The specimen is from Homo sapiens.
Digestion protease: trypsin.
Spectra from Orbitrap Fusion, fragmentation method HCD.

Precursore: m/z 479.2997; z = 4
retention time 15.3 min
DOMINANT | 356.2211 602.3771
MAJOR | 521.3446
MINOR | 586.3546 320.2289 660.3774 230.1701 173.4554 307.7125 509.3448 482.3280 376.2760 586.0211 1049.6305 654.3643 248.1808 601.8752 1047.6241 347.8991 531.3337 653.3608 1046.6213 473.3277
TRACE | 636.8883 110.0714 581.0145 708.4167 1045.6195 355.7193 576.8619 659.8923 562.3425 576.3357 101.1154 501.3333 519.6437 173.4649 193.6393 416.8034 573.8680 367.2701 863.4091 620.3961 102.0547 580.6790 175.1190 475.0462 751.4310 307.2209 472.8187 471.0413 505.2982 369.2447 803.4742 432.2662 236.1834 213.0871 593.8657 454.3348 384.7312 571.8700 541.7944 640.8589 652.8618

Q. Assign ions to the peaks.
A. y1 = 376.28 | y2^2 = 367.27 | y3^2 = 416.80 | y5^2 = 509.34 | y6^2 = 573.87 | y7^2 = 602.38 | y8^2 = 659.89 | y9^2 = 708.42 | b1^2 = 193.64 | b4^2 = 356.22 | b5^2 = 384.73 | b8^2 = 541.79 | y7-17^2 = 593.87 | b2-17 = 482.33 | b5-17 = 751.43 | prec-17^4 = 475.05 | internal PN[Deamidated] = 213.09 | E immonium = 102.05 | whole tag = 230.17

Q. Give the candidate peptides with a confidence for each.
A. {"[TMT6plex]-RIPN[Deamidated]GEANVK[TMT6plex]K[TMT6plex]": "99%"}